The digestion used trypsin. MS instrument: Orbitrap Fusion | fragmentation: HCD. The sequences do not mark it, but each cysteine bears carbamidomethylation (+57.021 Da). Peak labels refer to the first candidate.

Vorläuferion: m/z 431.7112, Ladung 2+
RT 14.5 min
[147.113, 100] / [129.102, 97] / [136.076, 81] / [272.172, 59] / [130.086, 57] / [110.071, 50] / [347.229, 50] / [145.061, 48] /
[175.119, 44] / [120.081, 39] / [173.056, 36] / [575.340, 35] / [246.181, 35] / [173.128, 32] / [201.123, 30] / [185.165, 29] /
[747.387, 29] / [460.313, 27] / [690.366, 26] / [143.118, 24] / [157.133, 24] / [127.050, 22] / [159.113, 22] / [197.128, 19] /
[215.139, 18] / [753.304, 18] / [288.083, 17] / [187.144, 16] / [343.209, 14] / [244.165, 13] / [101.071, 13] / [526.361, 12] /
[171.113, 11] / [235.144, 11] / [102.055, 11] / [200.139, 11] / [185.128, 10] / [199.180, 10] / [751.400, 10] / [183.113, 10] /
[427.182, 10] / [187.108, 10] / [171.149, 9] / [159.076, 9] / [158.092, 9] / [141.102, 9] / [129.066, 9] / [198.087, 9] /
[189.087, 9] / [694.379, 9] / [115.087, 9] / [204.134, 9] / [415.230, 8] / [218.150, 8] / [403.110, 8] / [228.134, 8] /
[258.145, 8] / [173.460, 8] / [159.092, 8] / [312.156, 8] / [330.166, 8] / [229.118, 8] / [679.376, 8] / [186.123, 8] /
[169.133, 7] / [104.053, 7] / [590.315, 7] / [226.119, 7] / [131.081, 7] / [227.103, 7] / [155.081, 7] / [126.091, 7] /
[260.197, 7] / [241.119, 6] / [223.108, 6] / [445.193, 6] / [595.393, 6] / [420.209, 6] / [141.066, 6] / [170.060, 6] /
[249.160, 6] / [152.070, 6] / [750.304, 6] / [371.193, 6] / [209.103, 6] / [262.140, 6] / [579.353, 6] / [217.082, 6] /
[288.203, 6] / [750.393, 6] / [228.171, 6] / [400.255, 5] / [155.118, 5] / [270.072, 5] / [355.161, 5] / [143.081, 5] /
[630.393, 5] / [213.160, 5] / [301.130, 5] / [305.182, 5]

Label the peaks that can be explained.
147.11 (y1), 246.18 (y2), 347.23 (y3), 460.31 (y4), 575.34 (y5), 690.37 (y6), 747.39 (y7), 173.06 (b2), 288.08 (b3), 403.11 (b4), 129.10 (y1-H2O), 130.09 (y1-NH3), 228.17 (y2-H2O), 270.07 (b3-H2O), 145.06 (a2), 312.16 (int DIT-H2O), 330.17 (int DIT), 445.19 (int DDIT)

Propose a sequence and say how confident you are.
1. N(deam)GDDITVK (prob. 0.99)

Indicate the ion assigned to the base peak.
The peak at m/z 147.113 comes from y1, that is, the last residue (K), charge 1+.

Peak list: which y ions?
y1, y2, y3, y4, y5, y6 and y7.

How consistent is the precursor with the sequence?
Calculated m/z 431.7113 implies an error of -0.2 ppm.

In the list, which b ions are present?
b2, b3 and b4.